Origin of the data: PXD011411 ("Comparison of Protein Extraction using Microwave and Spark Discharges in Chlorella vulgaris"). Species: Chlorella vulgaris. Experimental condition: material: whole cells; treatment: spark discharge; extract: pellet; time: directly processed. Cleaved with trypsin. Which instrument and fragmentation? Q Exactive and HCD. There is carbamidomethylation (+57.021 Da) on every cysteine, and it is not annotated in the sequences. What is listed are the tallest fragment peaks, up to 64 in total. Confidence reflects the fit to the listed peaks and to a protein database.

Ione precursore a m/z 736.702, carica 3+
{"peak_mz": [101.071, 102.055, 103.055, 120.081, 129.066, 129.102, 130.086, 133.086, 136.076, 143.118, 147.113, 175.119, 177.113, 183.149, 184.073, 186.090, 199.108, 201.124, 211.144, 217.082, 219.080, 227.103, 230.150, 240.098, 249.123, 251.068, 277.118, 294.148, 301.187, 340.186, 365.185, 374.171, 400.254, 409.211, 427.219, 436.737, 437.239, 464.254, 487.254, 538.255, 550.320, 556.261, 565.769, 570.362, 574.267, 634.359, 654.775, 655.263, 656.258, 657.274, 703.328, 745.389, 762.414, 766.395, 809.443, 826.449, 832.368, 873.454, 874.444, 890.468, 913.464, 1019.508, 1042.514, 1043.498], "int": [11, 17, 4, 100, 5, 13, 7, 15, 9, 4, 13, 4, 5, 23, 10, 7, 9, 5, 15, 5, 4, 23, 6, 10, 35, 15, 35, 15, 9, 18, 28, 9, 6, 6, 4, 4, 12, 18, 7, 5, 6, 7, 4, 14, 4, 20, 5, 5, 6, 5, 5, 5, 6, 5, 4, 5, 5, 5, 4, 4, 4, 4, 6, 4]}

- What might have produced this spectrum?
  FQ(+0.98)PLPELSEFEQQGLVAM(+15.99)K
Reliability: 98%
Next best: n/a

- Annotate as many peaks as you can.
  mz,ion
147.11,y_1 +K
294.15,y_2 +M(+15.99)
365.19,y_3 +A
464.25,y_4 +V
634.36,y_6 +GL
762.41,y_7 +Q
890.47,y_8 +Q
277.12,b_2 +FQ(+0.98)
374.17,b_3 +P
487.25,b_4 +L
913.46,b_8
1042.51,b_9 +E
129.10,y_1-H2O
130.09,y_1-NH3
230.15,y_2-CH4SO
301.19,y_3-CH4SO
400.25,y_4-CH4SO
570.36,y_6-CH4SO
745.39,y_7-NH3
873.45,y_8-NH3
249.12,a_2
183.15,internal PL-CO
199.11,internal Q(+0.98)P-CO
201.12,internal LS
211.14,internal PL
217.08,internal SE
219.08,internal AM(+15.99)
227.10,internal Q(+0.98)P
340.19,internal Q(+0.98)PL
427.22,internal PELS
437.24,internal Q(+0.98)PLP
550.32,internal PLPEL
556.26,internal PELSE
703.33,internal PELSEF
101.07,Q immonium
102.06,E immonium
120.08,F immonium

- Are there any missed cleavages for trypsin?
  No site was missed.